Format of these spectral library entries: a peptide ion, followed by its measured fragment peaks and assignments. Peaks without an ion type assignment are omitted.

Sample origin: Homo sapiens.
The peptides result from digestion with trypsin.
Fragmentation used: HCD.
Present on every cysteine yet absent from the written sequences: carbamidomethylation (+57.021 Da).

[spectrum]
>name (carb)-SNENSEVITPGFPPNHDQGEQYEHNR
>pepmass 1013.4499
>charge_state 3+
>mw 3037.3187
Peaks
244.093 = 64 <internal NE>;
331.124 = 78 <internal ENS>;
374.131 = 139 <b3>;
426.220 = 80 <y3>;
488.173 = 107 <b4>;
557.198 = 87 <b5-H2O>;
558.181 = 41 <b5-NH3>;
575.209 = 84 <b5>;
686.240 = 161 <b6-H2O>;
687.231 = 78 <b6-NH3>;
704.249 = 80 <b6>;
786.296 = 86 <b7-NH3>;
803.316 = 116 <b7>;
846.387 = 70 <y6>;
852.370 = 138 <y14-NH3++>;
860.876 = 1000 <y14++>;
934.413 = 39 <y15++>;
962.913 = 114 <y16++>;
1002.444 = 39 <y17-H2O++>;
1002.945 = 136 <y17-NH3++>;
1011.448 = 804 <y17++>;
1032.450 = 72 <y8>;
1052.978 = 60 <y18-H2O++>;
1053.462 = 91 <y18-NH3++>;
1061.975 = 314 <y18++>;
1118.515 = 177 <y19++>;
1119.016 = 343 <y19++ isotope>;
1160.503 = 132 <y9>;
1168.051 = 89 <y20++>;
1412.595 = 83 <y11>;
1720.737 = 103 <y14>
How sure: 0.99